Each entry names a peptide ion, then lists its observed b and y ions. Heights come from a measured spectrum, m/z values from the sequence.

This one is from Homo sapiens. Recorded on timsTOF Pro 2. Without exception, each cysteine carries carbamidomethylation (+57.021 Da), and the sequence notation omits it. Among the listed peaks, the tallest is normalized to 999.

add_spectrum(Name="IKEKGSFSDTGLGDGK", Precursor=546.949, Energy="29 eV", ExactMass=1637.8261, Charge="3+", ions=[
    (204.134,105,"y2"),
    (242.186,852,"b2"),
    (319.161,673,"y3"),
    (324.172,852,"y7^2+"),
    (371.229,683,"b3"),
    (376.183,967,"y4"),
    (395.727,852,"b7^2+"),
    (439.243,662,"b8^2+"),
    (489.267,337,"y5"),
    (496.756,158,"b9^2+"),
    (499.324,431,"b4"),
    (546.288,999,"y6"),
    (547.280,925,"b10^2+"),
    (556.345,231,"b5"),
    (634.810,231,"y13^2+"),
    (647.336,673,"y7"),
    (699.331,242,"y14^2+"),
    (718.357,315,"b14^2+"),
    (762.363,210,"y8"),
    (763.378,368,"y15^2+"),
    (790.446,494,"b7"),
    (849.395,484,"y9"),
    (877.478,484,"b8"),
    (992.505,231,"b9"),
    (996.463,273,"y10"),
    (1083.495,358,"y11"),
    (1140.517,273,"y12"),
    (1150.574,105,"b11")
])

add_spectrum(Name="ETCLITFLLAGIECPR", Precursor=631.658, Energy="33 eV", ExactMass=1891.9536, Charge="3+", ions=[
    (337.668,294,"y5^2+"),
    (391.128,329,"b3"),
    (432.202,329,"y3"),
    (504.212,118,"b4"),
    (514.781,435,"y9^2+"),
    (561.245,529,"y4"),
    (617.296,259,"b5"),
    (674.329,306,"y5"),
    (718.344,259,"b6"),
    (731.350,611,"y6"),
    (802.388,952,"y7"),
    (865.412,118,"b7"),
    (915.472,999,"y8"),
    (1028.556,611,"y9")
])

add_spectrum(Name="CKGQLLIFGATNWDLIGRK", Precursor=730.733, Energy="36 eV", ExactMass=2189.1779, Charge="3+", ions=[
    (289.133,89,"b2"),
    (346.154,250,"b3"),
    (350.694,685,"b6^2+"),
    (351.219,97,"y6^2+"),
    (360.235,314,"y3"),
    (407.236,411,"b7^2+"),
    (444.259,89,"y7^2+"),
    (473.319,588,"y4"),
    (474.213,362,"b4"),
    (480.770,113,"b8^2+"),
    (501.280,838,"y8^2+"),
    (509.281,242,"b9^2+"),
    (551.804,218,"y9^2+"),
    (586.404,999,"y5"),
    (587.297,524,"b5"),
    (587.322,330,"y10^2+"),
    (615.833,290,"y11^2+"),
    (689.367,226,"y12^2+"),
    (700.381,588,"b6"),
    (701.430,701,"y6"),
    (745.909,354,"y13^2+"),
    (802.451,290,"y14^2+"),
    (813.465,89,"b7"),
    (887.510,210,"y7"),
    (915.982,226,"b16^2+"),
    (923.023,330,"y16^2+"),
    (944.493,362,"b17^2+"),
    (951.533,395,"y17^2+"),
    (960.534,81,"b8"),
    (1001.553,161,"y8"),
    (1017.555,234,"b9"),
    (1022.543,81,"b18^2+"),
    (1088.592,266,"b10"),
    (1102.600,306,"y9"),
    (1173.637,185,"y10"),
    (1189.640,105,"b11"),
    (1230.659,89,"y11"),
    (1303.683,161,"b12"),
    (1377.727,81,"y12"),
    (1490.811,81,"y13")
])

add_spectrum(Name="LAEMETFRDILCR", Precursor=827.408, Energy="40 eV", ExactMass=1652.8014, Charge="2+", ions=[
    (335.150,189,"y2"),
    (448.234,434,"y3"),
    (561.318,189,"y4"),
    (676.345,189,"y5"),
    (1093.498,754,"b9"),
    (1206.582,999,"b10"),
    (1319.666,207,"b11")
])

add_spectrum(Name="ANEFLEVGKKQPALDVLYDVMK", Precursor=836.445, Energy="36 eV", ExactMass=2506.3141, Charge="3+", ions=[
    (278.153,114,"y2"),
    (315.130,590,"b3"),
    (377.222,250,"y3"),
    (434.236,659,"y7^2+"),
    (462.198,238,"b4"),
    (492.249,125,"y4"),
    (548.291,114,"y9^2+"),
    (575.282,999,"b5"),
    (622.835,601,"b11^2+"),
    (632.336,284,"y11^2+"),
    (704.325,136,"b6"),
    (706.880,522,"b13^2+"),
    (760.413,522,"y13^2+"),
    (763.422,443,"b14^2+"),
    (768.396,454,"y6"),
    (803.393,443,"b7"),
    (820.936,363,"b15^2+"),
    (824.461,318,"y14^2+"),
    (852.971,818,"y15^2+"),
    (860.415,272,"b8"),
    (867.464,420,"y7"),
    (870.470,613,"b16^2+"),
    (902.505,601,"y16^2+"),
    (967.027,556,"y17^2+"),
    (982.491,227,"y8"),
    (988.510,238,"b9"),
    (1008.544,307,"b18^2+"),
    (1023.569,250,"y18^2+"),
    (1066.057,704,"b19^2+"),
    (1095.575,318,"y9"),
    (1097.103,500,"y19^2+"),
    (1115.591,556,"b20^2+"),
    (1116.605,681,"b10"),
    (1161.624,522,"y20^2+"),
    (1166.613,284,"y10"),
    (1181.112,238,"b21^2+"),
    (1244.663,397,"b11"),
    (1263.665,579,"y11"),
    (1341.716,114,"b12"),
    (1391.724,114,"y12")
])

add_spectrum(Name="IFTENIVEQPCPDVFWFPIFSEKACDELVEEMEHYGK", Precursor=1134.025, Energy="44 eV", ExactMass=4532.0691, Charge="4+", ions=[
    (362.207,376,"b3"),
    (504.257,118,"y4"),
    (605.293,552,"b5"),
    (633.299,270,"y5"),
    (682.314,141,"y11^2+"),
    (718.377,306,"b6"),
    (817.445,153,"b7"),
    (919.408,270,"y15^2+"),
    (946.488,141,"b8"),
    (1074.547,470,"b9"),
    (1100.980,306,"y18^2+"),
    (1171.599,881,"b10"),
    (1206.048,129,"y20^2+"),
    (1279.583,999,"y21^2+"),
    (1331.630,247,"b11"),
    (1372.622,529,"y22^2+"),
    (1446.156,552,"y23^2+"),
    (1448.207,411,"b24^2+"),
    (1553.204,270,"y25^2+"),
    (1601.730,294,"y26^2+"),
    (1642.778,259,"b14")
])

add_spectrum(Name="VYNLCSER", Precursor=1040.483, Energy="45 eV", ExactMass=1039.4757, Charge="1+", ions=[
    (551.224,999,"y4"),
    (650.297,172,"b5"),
    (664.308,406,"y5"),
    (737.329,187,"b6"),
    (778.351,172,"y6"),
    (941.415,593,"y7")
])

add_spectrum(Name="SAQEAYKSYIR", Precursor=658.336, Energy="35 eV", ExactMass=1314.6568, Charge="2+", ions=[
    (416.178,984,"b4"),
    (451.266,581,"y3"),
    (487.215,164,"b5"),
    (538.298,522,"y4"),
    (666.393,656,"y5"),
    (829.457,641,"y6"),
    (900.494,745,"y7"),
    (1029.536,164,"y8"),
    (1157.595,999,"y9")
])